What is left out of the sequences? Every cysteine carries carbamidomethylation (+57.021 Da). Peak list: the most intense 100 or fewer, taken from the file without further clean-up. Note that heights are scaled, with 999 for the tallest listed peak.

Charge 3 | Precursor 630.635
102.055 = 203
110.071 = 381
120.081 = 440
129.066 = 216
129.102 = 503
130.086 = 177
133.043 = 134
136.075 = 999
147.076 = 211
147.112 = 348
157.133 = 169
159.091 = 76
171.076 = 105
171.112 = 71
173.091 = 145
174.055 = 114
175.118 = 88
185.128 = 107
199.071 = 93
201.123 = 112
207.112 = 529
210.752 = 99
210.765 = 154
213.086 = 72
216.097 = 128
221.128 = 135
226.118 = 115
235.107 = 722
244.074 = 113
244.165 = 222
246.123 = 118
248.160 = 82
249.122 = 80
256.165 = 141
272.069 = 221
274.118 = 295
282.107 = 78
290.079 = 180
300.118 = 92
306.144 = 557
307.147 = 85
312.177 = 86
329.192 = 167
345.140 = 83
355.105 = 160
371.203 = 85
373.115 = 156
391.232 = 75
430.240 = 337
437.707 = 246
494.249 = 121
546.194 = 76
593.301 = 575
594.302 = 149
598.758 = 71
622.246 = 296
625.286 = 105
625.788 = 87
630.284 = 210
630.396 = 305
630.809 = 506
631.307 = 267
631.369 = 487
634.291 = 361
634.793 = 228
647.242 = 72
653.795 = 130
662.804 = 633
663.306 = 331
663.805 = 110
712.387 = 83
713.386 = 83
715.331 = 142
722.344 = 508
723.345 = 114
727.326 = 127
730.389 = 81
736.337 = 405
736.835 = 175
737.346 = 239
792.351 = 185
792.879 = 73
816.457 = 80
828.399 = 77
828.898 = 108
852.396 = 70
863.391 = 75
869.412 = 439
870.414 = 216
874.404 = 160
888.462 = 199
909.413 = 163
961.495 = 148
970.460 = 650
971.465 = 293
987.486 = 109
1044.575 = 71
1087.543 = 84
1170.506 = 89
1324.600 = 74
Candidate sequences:
1) YAALFGPGGFGHGGTESHK (very strong)
PTMs: none | Theoretical neutral mass: 1888.8856 Da | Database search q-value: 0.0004 | Precursor neutral mass: 1888.883 Da | Specificity: one end was not made by the enzyme
Interpreted peaks:
102.055: E immonium
110.071: H immonium
120.081: F immonium
129.102: y(1)-H2O+
130.086: y(1)-NH3+
136.075: Y immonium
147.112: y(1)+
207.112: a(2)+
216.097: internal GGT
235.107: b(2)+
256.165: internal AAL
306.144: b(3)+
307.147: b(3)+ iso1
345.140: internal GGTE
371.203: y(3)+
625.286: y(13)-H2O++
625.788: y(13)-H2O++ iso1
634.291: y(13)++
634.793: y(13)++ iso1
653.795: y(14)-H2O++
662.804: y(14)++
663.306: y(14)++ iso1
663.805: y(14)++ iso2
715.331: y(7)+
727.326: y(15)-H2O++
736.337: y(15)++
736.835: y(15)++ iso1
792.879: y(16)++
828.399: y(17)++
828.898: y(17)++ iso1
852.396: y(8)+
863.391: b(18)-H2O++
909.413: y(9)+
1324.600: y(14)+

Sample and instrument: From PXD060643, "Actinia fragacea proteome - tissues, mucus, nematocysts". The sample originates from Actinia fragacea. The sample: extract: SDT buffer protein extract, trypsin digest. The protease used was trypsin. Instrument: Q Exactive HF; fragmentation: HCD.